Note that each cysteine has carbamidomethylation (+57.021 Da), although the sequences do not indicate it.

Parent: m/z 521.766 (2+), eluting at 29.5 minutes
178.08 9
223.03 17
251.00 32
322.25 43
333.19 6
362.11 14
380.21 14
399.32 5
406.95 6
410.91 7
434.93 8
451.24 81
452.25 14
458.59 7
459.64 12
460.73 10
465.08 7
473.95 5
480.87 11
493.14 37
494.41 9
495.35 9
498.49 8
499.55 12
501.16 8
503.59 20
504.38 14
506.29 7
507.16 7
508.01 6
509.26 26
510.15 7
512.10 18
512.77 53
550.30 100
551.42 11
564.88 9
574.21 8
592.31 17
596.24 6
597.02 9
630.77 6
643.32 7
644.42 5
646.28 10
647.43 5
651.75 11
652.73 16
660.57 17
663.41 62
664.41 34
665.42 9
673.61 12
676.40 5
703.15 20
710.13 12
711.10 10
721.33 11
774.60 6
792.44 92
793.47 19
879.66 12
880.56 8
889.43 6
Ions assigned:
322.25: y2
451.24: y3
550.30: y4
663.41: y5
792.44: y6
251.00: b2
380.21: b3
493.14: b4
592.31: b5
721.33: b6
362.11: b3-H2O
574.21: b5-H2O
223.03: a2
512.77: precursor-H2O^2+
452.25: y3 13C
551.42: y4 13C
664.41: y5 13C
793.47: y6 13C
Best hit: YSELVEFR
Match probability: 99%
Other possibilities: n/a
Formula: C48H71N11O15 | Bonds covered: 5 of 7 | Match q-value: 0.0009 | Source protein: PX domain-containing protein (Tb07.26A24.860, Q57X66) | Observed mass: 1041.517 Da

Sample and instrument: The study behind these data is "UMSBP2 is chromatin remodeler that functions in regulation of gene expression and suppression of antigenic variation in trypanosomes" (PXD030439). The sample was sourced from Trypanosoma brucei. Recorded for this sample: material: cell lysate; treatment: affinity pull-down with TbUMSBP2 bait; extract: high-salt eluate, SDS-PAGE gel band, tryptic digest. Proteolysis: trypsin. Instrument: LTQ Orbitrap (fragmentation by CID). Fragment masses are of low resolution, good to about 0.5 m/z.